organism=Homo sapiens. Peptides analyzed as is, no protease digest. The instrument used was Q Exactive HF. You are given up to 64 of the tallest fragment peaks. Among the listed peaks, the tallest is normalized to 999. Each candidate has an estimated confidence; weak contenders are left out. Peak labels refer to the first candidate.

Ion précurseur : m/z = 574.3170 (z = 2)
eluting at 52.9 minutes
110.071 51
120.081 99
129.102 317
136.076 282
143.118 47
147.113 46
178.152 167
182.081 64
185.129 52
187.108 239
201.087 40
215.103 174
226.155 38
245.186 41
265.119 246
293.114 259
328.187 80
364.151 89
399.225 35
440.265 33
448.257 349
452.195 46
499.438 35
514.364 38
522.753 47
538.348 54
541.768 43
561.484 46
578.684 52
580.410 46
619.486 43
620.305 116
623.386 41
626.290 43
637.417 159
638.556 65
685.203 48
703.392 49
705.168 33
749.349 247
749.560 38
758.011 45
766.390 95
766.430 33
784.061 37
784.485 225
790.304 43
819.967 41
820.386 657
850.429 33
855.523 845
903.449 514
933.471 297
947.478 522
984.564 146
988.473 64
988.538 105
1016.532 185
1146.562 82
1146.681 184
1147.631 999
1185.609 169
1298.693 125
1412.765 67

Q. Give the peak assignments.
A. 245.186 [y2] | 538.348 [y4] | 637.417 [y5] | 784.485 [y6] | 855.523 [y7] | 984.564 [y8] | 293.114 [b2] | 364.151 [b3] | 766.390 [b6] | 903.449 [b7] | 1016.532 [b8] | 265.119 [a2] | 988.538 [a8] | 1147.631 [prec] | 110.071 [immonium H] | 120.081 [immonium F] | 136.076 [immonium Y]

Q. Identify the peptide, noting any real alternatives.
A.
* YEAFVRHIL, 99%

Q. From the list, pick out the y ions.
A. y2, y4, y5, y6, y7 and y8.

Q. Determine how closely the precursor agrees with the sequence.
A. The calculated m/z comes out at 574.3166, for an error of +0.8 ppm.